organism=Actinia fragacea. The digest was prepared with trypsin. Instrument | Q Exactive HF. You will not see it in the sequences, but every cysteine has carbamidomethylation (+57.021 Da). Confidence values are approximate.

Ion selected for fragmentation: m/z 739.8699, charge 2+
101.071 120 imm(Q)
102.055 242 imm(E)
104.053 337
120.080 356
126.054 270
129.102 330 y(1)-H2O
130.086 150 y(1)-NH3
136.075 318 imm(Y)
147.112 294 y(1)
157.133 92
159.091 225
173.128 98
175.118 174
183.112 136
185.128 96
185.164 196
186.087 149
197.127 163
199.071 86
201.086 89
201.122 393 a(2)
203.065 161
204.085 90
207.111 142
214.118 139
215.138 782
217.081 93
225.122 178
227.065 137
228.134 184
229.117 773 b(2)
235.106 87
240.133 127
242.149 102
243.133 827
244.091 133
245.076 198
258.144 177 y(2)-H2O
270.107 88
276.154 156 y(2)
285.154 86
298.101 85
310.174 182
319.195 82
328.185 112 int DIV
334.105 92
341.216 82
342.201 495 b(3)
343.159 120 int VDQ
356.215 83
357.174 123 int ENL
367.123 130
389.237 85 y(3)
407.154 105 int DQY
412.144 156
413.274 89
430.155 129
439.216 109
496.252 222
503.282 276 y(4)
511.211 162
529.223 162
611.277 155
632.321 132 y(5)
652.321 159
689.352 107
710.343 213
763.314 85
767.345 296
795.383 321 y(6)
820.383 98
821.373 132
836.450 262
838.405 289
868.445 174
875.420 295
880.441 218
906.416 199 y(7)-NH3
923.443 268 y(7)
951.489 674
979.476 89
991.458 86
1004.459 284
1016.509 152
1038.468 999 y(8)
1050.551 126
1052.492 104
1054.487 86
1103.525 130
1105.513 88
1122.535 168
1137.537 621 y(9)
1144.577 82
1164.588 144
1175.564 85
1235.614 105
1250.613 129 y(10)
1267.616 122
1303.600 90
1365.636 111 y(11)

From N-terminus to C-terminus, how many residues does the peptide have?
Number of residues: 12.

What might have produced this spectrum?
LDIVDQYENLEK (confidence 99%)

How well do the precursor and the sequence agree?
With a calculated m/z of 739.8723, the error comes to -3.2 ppm.